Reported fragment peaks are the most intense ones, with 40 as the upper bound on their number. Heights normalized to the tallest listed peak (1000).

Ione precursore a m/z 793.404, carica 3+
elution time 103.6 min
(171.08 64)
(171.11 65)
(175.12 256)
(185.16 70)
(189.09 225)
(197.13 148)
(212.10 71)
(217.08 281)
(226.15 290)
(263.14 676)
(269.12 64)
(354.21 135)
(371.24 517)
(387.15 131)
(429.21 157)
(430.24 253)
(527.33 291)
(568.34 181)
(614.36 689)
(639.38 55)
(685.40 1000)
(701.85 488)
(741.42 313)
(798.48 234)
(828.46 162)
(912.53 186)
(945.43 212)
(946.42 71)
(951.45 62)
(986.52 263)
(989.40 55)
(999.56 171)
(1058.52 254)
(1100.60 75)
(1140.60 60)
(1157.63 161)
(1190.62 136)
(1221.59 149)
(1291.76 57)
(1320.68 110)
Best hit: SETSPKPW(diox)IYGTSNLASGVPVR
Estimated confidence: very likely, 85%
Modified residues: dioxidation on W8
Source protein: Immunoglobulin kappa variable 4-53 (Igkv4-53, A0A0G2JFC6)
Residues: 63-84
Species: Mus musculus
Precursor neutral mass: 2377.190 Da
Order taken from the database: S1-E2, T3-W8, G18-V19, P20-V21
Peak labels:
175.12,y1
189.09,a2
197.13,internal VP
217.08,b2
226.15,internal PK
354.21,y3-NH3
371.24,y3
387.15,b4-H2O
429.21,internal PW(diox)I
527.33,y5
614.36,y6
685.40,y7
798.48,y8
912.53,y9
945.43,b8
946.42,b18-NH3²⁺
999.56,y10
1058.52,b9
1100.60,y11
1140.60,y12-NH3
1157.63,y12
1221.59,b10
1320.68,y13

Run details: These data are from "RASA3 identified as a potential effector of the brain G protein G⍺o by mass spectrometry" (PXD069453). The origin of the sample is Mus musculus. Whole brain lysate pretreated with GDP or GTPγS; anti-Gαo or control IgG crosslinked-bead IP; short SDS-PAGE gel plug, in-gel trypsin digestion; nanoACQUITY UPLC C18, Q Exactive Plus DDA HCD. Conditions of this sample: material: whole brain lysate immunoprecipitate; treatment: anti-Gαo IP, GDP; dose: 100 µM nucleotide; extract: gel plug in-gel tryptic digest. For digestion, trypsin was used. The experiment used Q Exactive Plus as its mass spectrometer.